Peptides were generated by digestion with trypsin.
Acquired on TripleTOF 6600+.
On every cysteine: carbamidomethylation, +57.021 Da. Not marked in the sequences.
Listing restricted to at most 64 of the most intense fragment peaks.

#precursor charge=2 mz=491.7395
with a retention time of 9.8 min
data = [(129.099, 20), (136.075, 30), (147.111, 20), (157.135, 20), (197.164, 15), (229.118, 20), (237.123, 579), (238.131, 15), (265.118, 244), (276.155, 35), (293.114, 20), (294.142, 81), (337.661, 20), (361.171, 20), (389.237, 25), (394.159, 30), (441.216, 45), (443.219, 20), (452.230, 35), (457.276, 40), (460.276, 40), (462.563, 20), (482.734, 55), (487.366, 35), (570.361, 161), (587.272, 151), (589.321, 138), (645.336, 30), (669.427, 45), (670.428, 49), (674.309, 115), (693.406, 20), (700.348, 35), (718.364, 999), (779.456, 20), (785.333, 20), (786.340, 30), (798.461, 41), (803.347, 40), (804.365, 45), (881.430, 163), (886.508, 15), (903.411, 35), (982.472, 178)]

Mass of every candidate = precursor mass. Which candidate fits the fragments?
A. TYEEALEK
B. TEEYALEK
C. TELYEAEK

A.

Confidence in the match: high
Peak labels: y6 718.364; a2 237.123; b2 265.118; precursor 982.472; y7 881.430; y5 589.321; precursor-H2O²⁺ 482.734; y7²⁺ 441.216; y4 460.276; y6-H2O 700.348; y2 276.155; imm. Y 136.075; b3 394.159; y3 389.237; y1 147.111; internal-YE 293.114